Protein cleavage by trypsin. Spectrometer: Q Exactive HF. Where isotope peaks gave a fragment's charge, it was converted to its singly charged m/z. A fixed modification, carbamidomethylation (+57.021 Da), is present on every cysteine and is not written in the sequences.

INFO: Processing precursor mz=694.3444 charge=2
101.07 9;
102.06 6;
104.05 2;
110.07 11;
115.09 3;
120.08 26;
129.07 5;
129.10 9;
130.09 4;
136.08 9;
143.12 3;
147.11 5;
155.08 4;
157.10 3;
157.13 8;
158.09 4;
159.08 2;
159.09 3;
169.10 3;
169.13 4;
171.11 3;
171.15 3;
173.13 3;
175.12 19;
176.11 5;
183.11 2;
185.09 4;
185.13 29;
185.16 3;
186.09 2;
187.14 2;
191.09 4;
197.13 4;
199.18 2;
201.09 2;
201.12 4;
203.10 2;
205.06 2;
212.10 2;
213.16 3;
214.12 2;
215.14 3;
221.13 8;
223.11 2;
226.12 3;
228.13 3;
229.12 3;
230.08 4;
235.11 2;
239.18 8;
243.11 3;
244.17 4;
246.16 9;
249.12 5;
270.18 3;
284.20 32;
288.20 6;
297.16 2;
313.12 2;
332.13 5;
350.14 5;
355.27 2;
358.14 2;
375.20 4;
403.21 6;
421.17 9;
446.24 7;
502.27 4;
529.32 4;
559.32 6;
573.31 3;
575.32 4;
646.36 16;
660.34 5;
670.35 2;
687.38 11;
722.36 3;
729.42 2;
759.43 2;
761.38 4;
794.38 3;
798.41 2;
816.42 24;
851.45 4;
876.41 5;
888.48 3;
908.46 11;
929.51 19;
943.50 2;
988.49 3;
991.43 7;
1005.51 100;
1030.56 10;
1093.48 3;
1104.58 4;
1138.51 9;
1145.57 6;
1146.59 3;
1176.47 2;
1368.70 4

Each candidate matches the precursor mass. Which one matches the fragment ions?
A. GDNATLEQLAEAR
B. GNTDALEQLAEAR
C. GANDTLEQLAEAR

The answer is C.

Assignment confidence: very high
Annotation:
ion	m/z
y1	175.12
y2	246.16
y3	375.20
y4	446.24
y5	559.32
y6	687.38
y7	816.42
y8	929.51
y9	1030.56
y10	1145.57
b2	129.07
b3	243.11
b4	358.14
y1-17	158.09
y6-17	670.35
y7-18	798.41
a2	101.07
immonium E	102.06